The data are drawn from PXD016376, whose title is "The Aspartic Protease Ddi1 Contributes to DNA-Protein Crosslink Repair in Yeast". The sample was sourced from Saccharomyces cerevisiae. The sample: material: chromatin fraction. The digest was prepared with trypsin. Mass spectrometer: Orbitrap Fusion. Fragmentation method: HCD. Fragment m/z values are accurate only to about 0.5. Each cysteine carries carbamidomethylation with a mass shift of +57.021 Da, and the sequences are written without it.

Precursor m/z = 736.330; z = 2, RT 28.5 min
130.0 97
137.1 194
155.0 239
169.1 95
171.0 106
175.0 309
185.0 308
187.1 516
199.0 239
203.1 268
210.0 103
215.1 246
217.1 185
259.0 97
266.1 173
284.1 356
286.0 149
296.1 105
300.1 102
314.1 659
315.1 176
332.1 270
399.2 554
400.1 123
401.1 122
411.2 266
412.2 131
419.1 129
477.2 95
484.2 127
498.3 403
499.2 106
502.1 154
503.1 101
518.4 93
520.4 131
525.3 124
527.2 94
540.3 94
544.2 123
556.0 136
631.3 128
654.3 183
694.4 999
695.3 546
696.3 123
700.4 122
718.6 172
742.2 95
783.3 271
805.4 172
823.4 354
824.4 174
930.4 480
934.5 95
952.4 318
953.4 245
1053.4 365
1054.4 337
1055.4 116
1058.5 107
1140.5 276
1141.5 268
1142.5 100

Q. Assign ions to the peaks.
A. y1-H2O at 137.1, y1 at 155.0, a2 at 175.0, b2-H2O at 185.0, b2 at 203.1, y2-H2O at 266.1, y2 at 284.1, b3-H2O at 314.1, b3 at 332.1, y3 at 399.2, y3 M+1 at 400.1, b4 at 419.1, y4 at 498.3, y4 M+1 at 499.2, b5-H2O at 502.1, y6 at 694.4, y6 M+1 at 695.3, y7-H2O at 805.4, y7 at 823.4, y7 M+1 at 824.4, y8 at 952.4, y8 M+1 at 953.4, y9 at 1053.4, y10 at 1140.5

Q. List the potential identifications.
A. DSESTEEPVVDEK(+8)
Confidence in the match: confident
Other candidates: -